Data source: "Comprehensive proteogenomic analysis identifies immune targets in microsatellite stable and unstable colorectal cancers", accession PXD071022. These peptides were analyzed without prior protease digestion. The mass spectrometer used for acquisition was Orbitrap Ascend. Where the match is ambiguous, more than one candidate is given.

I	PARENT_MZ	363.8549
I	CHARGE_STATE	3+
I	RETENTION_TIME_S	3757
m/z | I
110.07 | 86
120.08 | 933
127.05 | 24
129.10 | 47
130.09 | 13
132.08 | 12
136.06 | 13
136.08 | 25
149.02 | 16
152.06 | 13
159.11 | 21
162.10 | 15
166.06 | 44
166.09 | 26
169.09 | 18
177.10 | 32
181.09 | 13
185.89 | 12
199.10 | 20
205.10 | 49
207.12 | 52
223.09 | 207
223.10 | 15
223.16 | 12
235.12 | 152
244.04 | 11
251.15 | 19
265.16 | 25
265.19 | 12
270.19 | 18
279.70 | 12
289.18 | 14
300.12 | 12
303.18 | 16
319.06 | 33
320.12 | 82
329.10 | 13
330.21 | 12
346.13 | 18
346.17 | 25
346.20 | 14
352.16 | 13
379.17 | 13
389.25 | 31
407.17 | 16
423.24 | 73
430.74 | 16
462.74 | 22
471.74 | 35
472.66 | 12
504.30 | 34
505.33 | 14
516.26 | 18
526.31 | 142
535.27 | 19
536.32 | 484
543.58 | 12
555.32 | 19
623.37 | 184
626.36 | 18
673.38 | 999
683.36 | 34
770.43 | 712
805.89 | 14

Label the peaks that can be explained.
{"y1": 166.09, "y3": 423.24, "y4": 536.32, "y5": 673.38, "y6": 770.43, "y8^2": 471.74, "b2": 205.10, "b3": 320.12, "b8^2": 462.74, "a2": 177.10, "internal-PH-CO": 207.12, "internal-HL-CO": 223.16, "internal-PH": 235.12, "internal-HL": 251.15, "internal-LR": 270.19, "internal-GDPH": 407.17, "internal-PHLR": 504.30, "H immonium": 110.07, "F immonium": 120.08}

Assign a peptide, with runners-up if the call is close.
1. FGDPHLRTF (prob. 0.99)

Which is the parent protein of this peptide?
Repulsive guidance molecule A (RGMA, Q96B86), residues 166 to 174 (not unique: other genes encoding it, 1).

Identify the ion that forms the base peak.
Assignment for m/z 673.38: y5, i.e. the last 5 residues (HLRTF), charge 1+.